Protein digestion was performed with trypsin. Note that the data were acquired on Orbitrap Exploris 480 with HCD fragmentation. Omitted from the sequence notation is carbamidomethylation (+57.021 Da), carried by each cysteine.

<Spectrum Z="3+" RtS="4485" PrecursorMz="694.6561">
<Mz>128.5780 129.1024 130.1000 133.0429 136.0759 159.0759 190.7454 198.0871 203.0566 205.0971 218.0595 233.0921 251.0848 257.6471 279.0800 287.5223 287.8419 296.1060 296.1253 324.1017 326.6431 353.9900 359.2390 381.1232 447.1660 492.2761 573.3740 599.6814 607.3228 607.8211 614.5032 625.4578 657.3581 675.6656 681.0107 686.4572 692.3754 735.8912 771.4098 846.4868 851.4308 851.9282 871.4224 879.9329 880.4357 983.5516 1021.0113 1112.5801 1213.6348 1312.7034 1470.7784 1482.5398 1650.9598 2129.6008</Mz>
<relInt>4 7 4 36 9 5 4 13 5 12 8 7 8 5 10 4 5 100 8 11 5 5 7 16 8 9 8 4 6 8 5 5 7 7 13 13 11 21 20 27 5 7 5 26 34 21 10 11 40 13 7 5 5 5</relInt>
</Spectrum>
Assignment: CYGCASAVTEHCITLLRA - 99%
Chemical formula: C86H140N26O28S3 | Mass error: -1.3 ppm | Bonds covered: 13 of 17 | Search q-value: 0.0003
Peaks accounted for:
ion	m/z
a2	296.1060
y10	1213.6348
a1	133.0429
y16^2+ M+1	880.4357
y7	846.4868
y16^2+	879.9329
y13^2+	735.8912
y8	983.5516
y14^2+	771.4098
b3	381.1232
y6	686.4572
y11	1312.7034
y12^2+	692.3754
y9	1112.5801
b2	324.1017
imm(Y)	136.0759
y8^2+	492.2761
y10^2+ M+1	607.8211
y5	573.3740
internal-GC	218.0595
y15^2+ M+1	851.9282
y13	1470.7784
y3	359.2390
y10^2+	607.3228
y16-NH3^2+	871.4224
y15^2+	851.4308
internal-AS	159.0759